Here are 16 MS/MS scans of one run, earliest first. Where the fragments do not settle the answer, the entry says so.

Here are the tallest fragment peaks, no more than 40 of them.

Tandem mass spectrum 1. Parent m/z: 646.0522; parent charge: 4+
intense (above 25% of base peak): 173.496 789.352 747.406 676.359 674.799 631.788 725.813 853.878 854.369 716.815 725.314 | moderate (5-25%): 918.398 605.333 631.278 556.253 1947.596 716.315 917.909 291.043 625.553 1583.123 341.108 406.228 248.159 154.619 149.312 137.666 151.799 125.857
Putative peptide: RQNTSSRDDSNSTQEQAAAQGTTK, 90%
Monoisotopic mass: 2580.1760 Da | Bond coverage: 10 of 23 | Source protein: HIRA-interacting protein 3 (Hirip3, Q8BLH7) | Protein positions: 355-378
Ions assigned: [(248.159, "y2"), (406.228, "y4"), (605.333, "y6"), (631.278, "b11^2+"), (674.799, "b12^2+"), (676.359, "y7"), (716.315, "b13-H2O^2+"), (716.815, "b13-NH3^2+"), (725.314, "b13^2+"), (725.813, "b13^2+ isotope"), (747.406, "y8"), (789.352, "b14^2+"), (853.878, "b15^2+"), (917.909, "b16^2+")]

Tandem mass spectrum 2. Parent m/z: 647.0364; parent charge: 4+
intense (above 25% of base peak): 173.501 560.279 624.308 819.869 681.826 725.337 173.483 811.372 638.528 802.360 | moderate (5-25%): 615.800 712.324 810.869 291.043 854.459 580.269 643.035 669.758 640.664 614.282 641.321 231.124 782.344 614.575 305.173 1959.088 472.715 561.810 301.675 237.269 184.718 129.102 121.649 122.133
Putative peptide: GKHPDGEEDGNSDQSQASEATGGRR, 90%
Monoisotopic mass: 2584.1134 Da | Bond coverage: 5 of 24 | Source protein: Melanoma-associated antigen D1 (Maged2, Q9ER67) | Protein positions: 180-204
Ions assigned: [(305.173, "b3-H2O"), (560.279, "y11^2+"), (615.800, "y12-NH3^2+"), (624.308, "y12^2+"), (669.758, "b13^2+"), (681.826, "y13^2+"), (725.337, "y14^2+"), (802.360, "y16-NH3^2+"), (810.869, "y16^2+"), (811.372, "y16^2+ isotope")]

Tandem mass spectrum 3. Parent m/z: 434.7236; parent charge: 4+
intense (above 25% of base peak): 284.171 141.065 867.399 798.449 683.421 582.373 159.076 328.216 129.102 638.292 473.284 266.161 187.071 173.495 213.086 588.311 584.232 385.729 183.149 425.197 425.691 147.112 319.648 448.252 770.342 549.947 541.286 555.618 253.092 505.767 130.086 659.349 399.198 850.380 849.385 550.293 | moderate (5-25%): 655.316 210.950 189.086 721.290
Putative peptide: ADTSRKPLPDQQDHK, 99%
Monoisotopic mass: 1734.8649 Da | Bond coverage: 9 of 14 | Source protein: Leupaxin (Lpxn, Q99N69) | Protein positions: 111-125
Ions assigned: [(129.102, "y1-H2O"), (130.086, "y1-NH3"), (147.112, "y1"), (159.076, "a2"), (187.071, "b2"), (189.086, "int TS"), (213.086, "int PD"), (253.092, "int DH"), (266.161, "y2-H2O"), (284.171, "y2"), (319.648, "y5-NH3^2+"), (399.198, "y3"), (425.197, "y7-H2O^2+"), (425.691, "y7-NH3^2+"), (473.284, "int TSRK"), (541.286, "b10^2+"), (555.618, "y14^3+"), (584.232, "int PDQQD"), (638.292, "y5-NH3"), (655.316, "y5"), (659.349, "b6"), (721.290, "int PDQQDH"), (770.342, "y6"), (849.385, "y7-H2O"), (850.380, "y7-NH3"), (867.399, "y7")]

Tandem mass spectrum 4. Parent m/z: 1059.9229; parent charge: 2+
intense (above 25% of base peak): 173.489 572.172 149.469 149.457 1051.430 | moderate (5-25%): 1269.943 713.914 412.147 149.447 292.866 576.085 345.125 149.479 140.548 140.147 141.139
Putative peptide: C[Carbamidomethyl]GGHC[Carbamidomethyl]PGEAQQSQAC[Carbamidomethyl]DTQK, 60%
Ions assigned: [(412.147, "b4"), (572.172, "b5"), (1051.430, "precursor-NH3^2+")]

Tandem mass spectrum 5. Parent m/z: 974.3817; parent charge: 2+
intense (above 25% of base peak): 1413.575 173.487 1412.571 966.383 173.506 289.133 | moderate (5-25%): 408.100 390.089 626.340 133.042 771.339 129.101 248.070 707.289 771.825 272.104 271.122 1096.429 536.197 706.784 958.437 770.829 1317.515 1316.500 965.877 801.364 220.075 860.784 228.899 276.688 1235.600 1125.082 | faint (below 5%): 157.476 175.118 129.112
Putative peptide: C[Carbamidomethyl]SC[Carbamidomethyl]KPGYEGSAC[Carbamidomethyl]QC[Carbamidomethyl]QR, 90%
Monoisotopic mass: 1946.7492 Da | Bond coverage: 5 of 15 | Source protein: Integrin beta-2 (Itgb2, P11835) | Protein positions: 563-578
Ions assigned: [(129.112, "immonium R"), (133.042, "a1"), (175.118, "y1"), (220.075, "a2"), (248.070, "b2"), (390.089, "b3-H2O"), (408.100, "b3"), (536.197, "b4"), (706.784, "y12^2+"), (707.289, "y12^2+ isotope"), (770.829, "y13^2+"), (965.877, "precursor-NH3^2+"), (966.383, "y8"), (1412.571, "y12")]

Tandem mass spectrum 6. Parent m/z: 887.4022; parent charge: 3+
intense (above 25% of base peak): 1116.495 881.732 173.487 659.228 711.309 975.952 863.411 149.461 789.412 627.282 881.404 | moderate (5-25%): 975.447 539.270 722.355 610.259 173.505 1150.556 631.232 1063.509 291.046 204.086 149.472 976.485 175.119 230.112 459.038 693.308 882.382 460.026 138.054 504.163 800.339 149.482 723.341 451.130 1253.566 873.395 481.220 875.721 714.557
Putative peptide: TQNHETPGKENC[Carbamidomethyl]NSSIEENSGTVK, 90%
Monoisotopic mass: 2659.1780 Da | Bond coverage: 8 of 23 | Source protein: Nestin (Nes, Q6P5H2) | Protein positions: 551-574
Ions assigned: [(230.112, "b2"), (481.220, "b4"), (610.259, "b5"), (693.308, "b6-H2O"), (711.309, "b6"), (863.411, "y8"), (881.404, "precursor-H2O^3+"), (881.732, "precursor-NH3^3+"), (975.447, "y18^2+"), (975.952, "y18^2+ isotope"), (976.485, "y9"), (1063.509, "y10"), (1150.556, "y11")]

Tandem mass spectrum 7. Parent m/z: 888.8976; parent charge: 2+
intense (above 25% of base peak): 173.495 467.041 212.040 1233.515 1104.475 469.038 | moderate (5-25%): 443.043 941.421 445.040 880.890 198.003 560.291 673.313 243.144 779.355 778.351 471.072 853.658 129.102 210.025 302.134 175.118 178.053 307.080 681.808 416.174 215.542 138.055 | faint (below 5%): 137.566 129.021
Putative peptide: SDVNKEYYTQNMER, 99%
Monoisotopic mass: 1775.7785 Da | Bond coverage: 7 of 13 | Source protein: Pre-mRNA-splicing factor RBM22 (Rbm22, Q8BHS3) | Protein positions: 110-123
Ions assigned: [(175.118, "y1"), (302.134, "b3"), (416.174, "b4"), (673.313, "b6"), (778.351, "y6"), (779.355, "y12-NH3^2+"), (941.421, "y7"), (1104.475, "y8"), (1233.515, "y9")]

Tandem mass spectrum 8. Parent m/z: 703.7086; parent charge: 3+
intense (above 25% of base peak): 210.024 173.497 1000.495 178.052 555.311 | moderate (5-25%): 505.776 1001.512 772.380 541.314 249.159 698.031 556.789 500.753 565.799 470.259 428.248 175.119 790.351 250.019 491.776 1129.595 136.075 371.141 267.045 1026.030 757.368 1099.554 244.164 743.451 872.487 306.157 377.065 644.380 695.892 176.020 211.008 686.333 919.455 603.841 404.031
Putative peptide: RRQEQIQAVPIANC[Carbamidomethyl]QAAR, 90%
Monoisotopic mass: 2108.1021 Da | Bond coverage: 7 of 17 | Source protein: Plectin (Plec, Q9QXS1) | Protein positions: 1373-1390
Ions assigned: [(175.119, "y1"), (470.259, "b7^2+"), (500.753, "y9^2+"), (505.776, "b8^2+"), (555.311, "b9^2+"), (603.841, "b10^2+"), (695.892, "b12^2+"), (698.031, "precursor-NH3^3+"), (790.351, "y7"), (1000.495, "y9"), (1099.554, "y10")]

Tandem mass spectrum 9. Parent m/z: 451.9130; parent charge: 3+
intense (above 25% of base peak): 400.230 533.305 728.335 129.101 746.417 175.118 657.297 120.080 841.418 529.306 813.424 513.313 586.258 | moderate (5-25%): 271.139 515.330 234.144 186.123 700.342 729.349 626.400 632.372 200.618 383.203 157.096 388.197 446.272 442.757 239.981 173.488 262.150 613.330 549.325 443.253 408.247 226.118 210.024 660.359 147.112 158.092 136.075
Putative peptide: REGGGEAALLPGAR, 90%
Monoisotopic mass: 1352.7161 Da | Bond coverage: 6 of 13 | Source protein: Induced myeloid leukemia cell differentiation protein Mcl-1 homolog (Mcl1, P97287) | Protein positions: 42-55
Ions assigned: [(158.092, "y1-NH3"), (175.118, "y1"), (200.618, "y4^2+"), (226.118, "int PGA"), (383.203, "y4-NH3"), (400.230, "y4"), (513.313, "y5"), (586.258, "b6"), (626.400, "y6"), (657.297, "b7"), (700.342, "a8"), (728.335, "b8"), (813.424, "a9"), (841.418, "b9")]
Looks chimeric with: GVNVSALSR (2+), giving b2 157.096, y2 262.150, b3 271.139, y4 446.272, y5 533.305, y6 632.372, y7 746.417

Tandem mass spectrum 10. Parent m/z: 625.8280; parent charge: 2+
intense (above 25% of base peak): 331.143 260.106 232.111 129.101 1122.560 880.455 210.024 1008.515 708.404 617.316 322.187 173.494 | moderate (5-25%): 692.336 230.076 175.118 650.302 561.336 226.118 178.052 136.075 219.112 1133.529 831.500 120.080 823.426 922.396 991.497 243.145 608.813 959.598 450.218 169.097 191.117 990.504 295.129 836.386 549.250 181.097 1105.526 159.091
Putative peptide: KNQGDFSLSVR, 99%
Monoisotopic mass: 1249.6415 Da | Bond coverage: 7 of 10 | Source protein: Tyrosine-protein phosphatase non-receptor type 6 (Ptpn6, P29351) | Protein positions: 34-44
Ions assigned: [(120.080, "immonium F"), (175.118, "y1"), (226.118, "b2-NH3"), (243.145, "b2"), (561.336, "y5"), (617.316, "precursor-NH3^2+"), (708.404, "y6"), (823.426, "y7"), (880.455, "y8"), (990.504, "y9-H2O"), (991.497, "y9-NH3"), (1008.515, "y9"), (1105.526, "y10-NH3"), (1122.560, "y10")]

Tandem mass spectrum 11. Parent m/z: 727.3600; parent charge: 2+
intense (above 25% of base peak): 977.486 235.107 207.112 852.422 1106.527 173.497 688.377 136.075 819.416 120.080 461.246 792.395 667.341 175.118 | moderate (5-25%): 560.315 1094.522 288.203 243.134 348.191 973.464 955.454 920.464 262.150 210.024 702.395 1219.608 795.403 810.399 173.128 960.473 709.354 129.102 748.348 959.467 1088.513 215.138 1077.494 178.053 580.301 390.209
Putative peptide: SFLEGTMQVAQSR, 99%
Monoisotopic mass: 1452.7031 Da | Bond coverage: 11 of 12 | Source protein: F-BAR and double SH3 domains protein 2 (Fchsd2, Q3USJ8) | Protein positions: 89-101
Ions assigned: [(120.080, "immonium F"), (175.118, "y1"), (207.112, "a2"), (215.138, "int LE-CO"), (235.107, "b2"), (243.134, "int LE"), (262.150, "y2"), (348.191, "b3"), (390.209, "y3"), (461.246, "y4"), (560.315, "y5"), (688.377, "y6"), (819.416, "y7"), (920.464, "y8"), (959.467, "y9-H2O"), (960.473, "y9-H2O isotope"), (977.486, "y9"), (1088.513, "y10-H2O"), (1106.527, "y10"), (1219.608, "y11")]

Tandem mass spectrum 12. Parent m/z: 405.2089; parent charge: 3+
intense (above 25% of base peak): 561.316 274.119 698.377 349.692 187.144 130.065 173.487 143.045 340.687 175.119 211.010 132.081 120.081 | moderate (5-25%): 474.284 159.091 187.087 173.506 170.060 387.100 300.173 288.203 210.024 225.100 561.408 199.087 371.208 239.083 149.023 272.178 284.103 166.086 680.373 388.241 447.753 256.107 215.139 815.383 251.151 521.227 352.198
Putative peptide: DWTIHSWIR, 99%
Monoisotopic mass: 1212.6040 Da | Bond coverage: 5 of 8 | Source protein: Small ribosomal subunit protein mS27 (Mrps27, Q8BK72) | Protein positions: 106-114
Ions assigned: [(159.091, "immonium W"), (175.119, "y1"), (187.144, "int TI-CO"), (215.139, "int TI"), (225.100, "int HS"), (251.151, "int IH"), (272.178, "int WI-CO"), (274.119, "a2"), (284.103, "b2-H2O"), (288.203, "y2"), (300.173, "int WI"), (340.687, "y5-H2O^2+"), (349.692, "y5^2+"), (352.198, "int TIH"), (447.753, "y7-H2O^2+"), (474.284, "y3"), (561.316, "y4"), (680.373, "y5-H2O"), (698.377, "y5")]

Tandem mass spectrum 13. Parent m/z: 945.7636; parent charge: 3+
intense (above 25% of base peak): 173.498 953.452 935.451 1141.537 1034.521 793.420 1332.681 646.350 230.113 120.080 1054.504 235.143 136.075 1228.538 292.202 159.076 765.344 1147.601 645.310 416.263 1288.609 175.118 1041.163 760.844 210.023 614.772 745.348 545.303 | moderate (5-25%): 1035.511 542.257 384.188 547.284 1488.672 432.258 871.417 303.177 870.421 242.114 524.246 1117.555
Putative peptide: VYTDLIHSC[Carbamidomethyl]SNAGEFSTC[Carbamidomethyl]FTELQR, 90%
Monoisotopic mass: 2834.2640 Da | Bond coverage: 10 of 23 | Source protein: 2'-5'-oligoadenylate synthase 3 (Oas3, Q8VI93) | Protein positions: 960-983
Ions assigned: [(120.080, "immonium F"), (136.075, "immonium Y"), (175.118, "y1"), (235.143, "a2"), (303.177, "y2"), (416.263, "y3"), (545.303, "y4"), (646.350, "y5"), (765.344, "b14-H2O^2+"), (793.420, "y6"), (935.451, "y7-H2O"), (953.452, "y7"), (1054.504, "y8"), (1141.537, "y9"), (1288.609, "y10")]

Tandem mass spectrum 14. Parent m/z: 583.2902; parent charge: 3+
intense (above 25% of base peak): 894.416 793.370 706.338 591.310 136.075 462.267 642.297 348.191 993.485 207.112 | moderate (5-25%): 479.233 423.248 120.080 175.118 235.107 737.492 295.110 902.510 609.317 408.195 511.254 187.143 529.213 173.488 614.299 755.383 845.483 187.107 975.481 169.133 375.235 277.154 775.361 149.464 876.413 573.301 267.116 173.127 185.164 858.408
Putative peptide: YAIYMIVTSDESSIR, 99%
Monoisotopic mass: 1746.8498 Da | Bond coverage: 12 of 14
Ions assigned: [(136.075, "immonium Y"), (175.118, "y1"), (207.112, "a2"), (235.107, "b2"), (267.116, "int YM-CO"), (277.154, "int IY"), (295.110, "int YM"), (348.191, "b3"), (375.235, "y3"), (408.195, "int IYM"), (462.267, "y4"), (479.233, "int AIYM"), (511.254, "b4"), (573.301, "y5-H2O"), (591.310, "y5"), (614.299, "a5"), (642.297, "b5"), (706.338, "y6"), (755.383, "b6"), (775.361, "y7-H2O"), (793.370, "y7"), (876.413, "y8-H2O"), (894.416, "y8"), (975.481, "y9-H2O"), (993.485, "y9")]

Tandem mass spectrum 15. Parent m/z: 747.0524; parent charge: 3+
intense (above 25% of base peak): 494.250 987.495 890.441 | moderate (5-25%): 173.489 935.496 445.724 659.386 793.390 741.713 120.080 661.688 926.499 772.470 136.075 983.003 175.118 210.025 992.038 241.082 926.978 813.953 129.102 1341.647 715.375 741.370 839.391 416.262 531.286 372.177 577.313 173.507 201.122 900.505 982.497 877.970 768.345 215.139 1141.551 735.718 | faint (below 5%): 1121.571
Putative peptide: VGVYLFTASSGGLPPSEVTMAR, 60%
Ions assigned: [(120.080, "immonium F"), (129.102, "a2"), (136.075, "immonium Y"), (175.118, "y1"), (201.122, "int VT"), (445.724, "y8^2+"), (494.250, "y9^2+"), (577.313, "y5"), (793.390, "y7"), (890.441, "y8"), (987.495, "y9"), (1121.571, "b12-H2O")]

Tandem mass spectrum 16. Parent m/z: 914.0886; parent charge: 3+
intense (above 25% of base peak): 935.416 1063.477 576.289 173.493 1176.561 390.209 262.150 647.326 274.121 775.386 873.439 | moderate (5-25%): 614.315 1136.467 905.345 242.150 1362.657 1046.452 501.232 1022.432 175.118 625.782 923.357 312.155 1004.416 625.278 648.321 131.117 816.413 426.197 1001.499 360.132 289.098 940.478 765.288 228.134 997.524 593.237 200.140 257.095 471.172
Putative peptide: IC[Carbamidomethyl]FGDGDGTVNLESVLQC[Carbamidomethyl]QAWQSR, 99%
Monoisotopic mass: 2739.2381 Da | Bond coverage: 16 of 23 | Source protein: Lysosomal phospholipase A and acyltransferase (Pla2g15, Q8VEB4) | Protein positions: 354-377
Ions assigned: [(175.118, "y1"), (200.140, "int NL-CO"), (228.134, "int NL"), (242.150, "int LQ"), (262.150, "y2"), (274.121, "b2"), (289.098, "int QC[Carbamidomethyl]"), (360.132, "int C[Carbamidomethyl]QA"), (390.209, "y3"), (576.289, "y4"), (593.237, "b5"), (647.326, "y5"), (765.288, "b7"), (775.386, "y6"), (905.345, "b9-H2O"), (923.357, "b9"), (935.416, "y7"), (1004.416, "b10-H2O"), (1022.432, "b10"), (1046.452, "y8-NH3"), (1063.477, "y8"), (1136.467, "b11"), (1176.561, "y9"), (1362.657, "y11")]

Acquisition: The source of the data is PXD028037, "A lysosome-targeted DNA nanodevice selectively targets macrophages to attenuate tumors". The sample was sourced from Mus musculus. The study asks why tumor-associated macrophages cross-present antigens poorly, linking this to hyperactive lysosomal cysteine protease activity, and tests a lysosome-targeted DNA nanodevice (E64-DNA) that inhibits these proteases in mouse tumor models. Proteomics compared whole-cell lysates of M1 and M2 bone marrow-derived macrophages and sorted M1-like and M2-like tumor-associated macrophages. Proteolysis: trypsin. The instrument was Orbitrap Fusion Lumos, and the fragmentation method was HCD.